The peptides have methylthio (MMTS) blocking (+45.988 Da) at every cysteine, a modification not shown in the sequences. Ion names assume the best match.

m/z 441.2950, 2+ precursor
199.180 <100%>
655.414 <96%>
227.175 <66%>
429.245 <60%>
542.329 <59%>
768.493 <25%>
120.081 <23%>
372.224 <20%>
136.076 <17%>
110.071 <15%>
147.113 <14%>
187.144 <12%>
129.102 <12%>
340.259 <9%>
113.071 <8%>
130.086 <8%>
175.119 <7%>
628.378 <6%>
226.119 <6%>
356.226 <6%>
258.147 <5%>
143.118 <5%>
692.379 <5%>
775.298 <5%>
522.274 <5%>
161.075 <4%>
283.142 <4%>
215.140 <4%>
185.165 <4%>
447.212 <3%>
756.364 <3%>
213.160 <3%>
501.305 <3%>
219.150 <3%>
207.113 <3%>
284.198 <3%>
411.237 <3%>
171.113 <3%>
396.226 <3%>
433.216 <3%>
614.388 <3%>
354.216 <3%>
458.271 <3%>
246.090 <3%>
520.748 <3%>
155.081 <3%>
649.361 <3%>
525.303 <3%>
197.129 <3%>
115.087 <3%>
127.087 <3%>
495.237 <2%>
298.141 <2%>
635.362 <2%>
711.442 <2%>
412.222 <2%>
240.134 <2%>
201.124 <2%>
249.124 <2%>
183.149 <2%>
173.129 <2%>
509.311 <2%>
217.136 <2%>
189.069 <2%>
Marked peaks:
- int. GP-CO, 127.087
- y1-H2O, 129.102
- y1-NH3, 130.086
- int. IG-CO, 143.118
- y1, 147.113
- int. GP, 155.081
- int. IG, 171.113
- a2, 199.180
- int. PQ, 226.119
- b2, 227.175
- y2-NH3, 258.147
- int. GPQ, 283.142
- int. IIG, 284.198
- b3, 340.259
- y3-H2O, 354.216
- y3, 372.224
- int. IGPQ, 396.226
- y4-H2O, 411.237
- y4-NH3, 412.222
- y4, 429.245
- y5-NH3, 525.303
- y5, 542.329
- y6, 655.414
- y7, 768.493
Match: LLIIGPQK, probability 99%
Chemical formula: C42H76N10O10
Monoisotopic mass: 880.5746 Da
Error: +1.0 ppm
Matched intensity: 73%
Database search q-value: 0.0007
Order not fixed by the main ion series: P6-Q7

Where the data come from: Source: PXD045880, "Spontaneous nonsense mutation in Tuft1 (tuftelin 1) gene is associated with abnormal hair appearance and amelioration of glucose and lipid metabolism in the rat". The biological source of the sample is Rattus norvegicus. Sample conditions: strain: BXH6 recombinant inbred; material: liver; genotype: Tuft1 nonsense mutant. Protein cleavage by trypsin. Precursors were fragmented using HCD; instrument: Orbitrap Exploris 480.